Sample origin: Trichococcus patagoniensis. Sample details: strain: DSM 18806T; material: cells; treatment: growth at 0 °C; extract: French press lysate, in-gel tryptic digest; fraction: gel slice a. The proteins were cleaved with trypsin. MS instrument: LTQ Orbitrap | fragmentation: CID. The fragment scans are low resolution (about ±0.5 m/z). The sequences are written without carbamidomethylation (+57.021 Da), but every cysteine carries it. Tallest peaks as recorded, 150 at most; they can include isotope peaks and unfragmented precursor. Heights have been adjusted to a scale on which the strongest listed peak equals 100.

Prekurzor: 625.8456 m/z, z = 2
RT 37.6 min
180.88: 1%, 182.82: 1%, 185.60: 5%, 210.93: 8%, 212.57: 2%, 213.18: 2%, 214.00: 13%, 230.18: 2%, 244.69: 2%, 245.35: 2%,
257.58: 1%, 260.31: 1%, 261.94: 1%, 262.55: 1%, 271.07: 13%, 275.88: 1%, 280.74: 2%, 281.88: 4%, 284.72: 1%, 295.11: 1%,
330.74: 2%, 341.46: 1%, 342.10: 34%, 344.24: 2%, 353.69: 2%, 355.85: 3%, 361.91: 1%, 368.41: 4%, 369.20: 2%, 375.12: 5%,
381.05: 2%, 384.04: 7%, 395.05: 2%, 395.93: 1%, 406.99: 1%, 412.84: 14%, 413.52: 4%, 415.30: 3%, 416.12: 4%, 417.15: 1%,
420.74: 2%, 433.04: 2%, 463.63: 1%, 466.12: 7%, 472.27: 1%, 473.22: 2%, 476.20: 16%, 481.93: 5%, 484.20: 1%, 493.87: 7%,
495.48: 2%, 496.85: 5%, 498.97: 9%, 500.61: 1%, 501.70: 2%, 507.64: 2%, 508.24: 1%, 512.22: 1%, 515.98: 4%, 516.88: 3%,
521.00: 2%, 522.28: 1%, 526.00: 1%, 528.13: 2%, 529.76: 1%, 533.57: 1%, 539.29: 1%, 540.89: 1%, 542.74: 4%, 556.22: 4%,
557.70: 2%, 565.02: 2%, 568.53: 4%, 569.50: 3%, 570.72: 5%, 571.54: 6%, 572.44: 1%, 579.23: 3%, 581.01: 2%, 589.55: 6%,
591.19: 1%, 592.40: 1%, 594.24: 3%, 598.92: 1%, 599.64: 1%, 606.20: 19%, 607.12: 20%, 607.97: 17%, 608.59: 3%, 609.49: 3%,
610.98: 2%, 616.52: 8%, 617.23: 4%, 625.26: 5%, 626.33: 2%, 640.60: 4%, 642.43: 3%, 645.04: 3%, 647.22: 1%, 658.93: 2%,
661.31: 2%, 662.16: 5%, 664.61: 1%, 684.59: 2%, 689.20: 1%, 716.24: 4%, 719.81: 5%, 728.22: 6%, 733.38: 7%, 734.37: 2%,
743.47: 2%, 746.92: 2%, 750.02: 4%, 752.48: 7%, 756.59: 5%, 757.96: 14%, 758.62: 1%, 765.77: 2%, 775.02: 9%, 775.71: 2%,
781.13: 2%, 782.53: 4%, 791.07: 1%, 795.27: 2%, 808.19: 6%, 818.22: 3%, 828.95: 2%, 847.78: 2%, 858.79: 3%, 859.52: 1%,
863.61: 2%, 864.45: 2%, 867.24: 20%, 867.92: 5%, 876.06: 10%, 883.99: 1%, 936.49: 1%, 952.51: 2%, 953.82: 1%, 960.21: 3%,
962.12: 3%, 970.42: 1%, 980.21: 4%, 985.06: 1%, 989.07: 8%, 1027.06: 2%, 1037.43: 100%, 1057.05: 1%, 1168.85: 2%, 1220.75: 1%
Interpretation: NVGLDYLTLSR, probability 0.99
Mods: none | Cleavages seen: 7 of 10 | From protein: UvrABC system protein A (uvrA, A0A2T5IMH8) | Observed mass: 1249.677 Da
Fragment ions:
ion	m/z
b2+	214.00
b3+	271.07
y3+	375.12
b4+	384.04
y4+	476.20
b5+	498.97
b6-NH3+	645.04
b6+	662.16
b7+	775.02
y7+	867.24
b8+	876.06
y9+	1037.43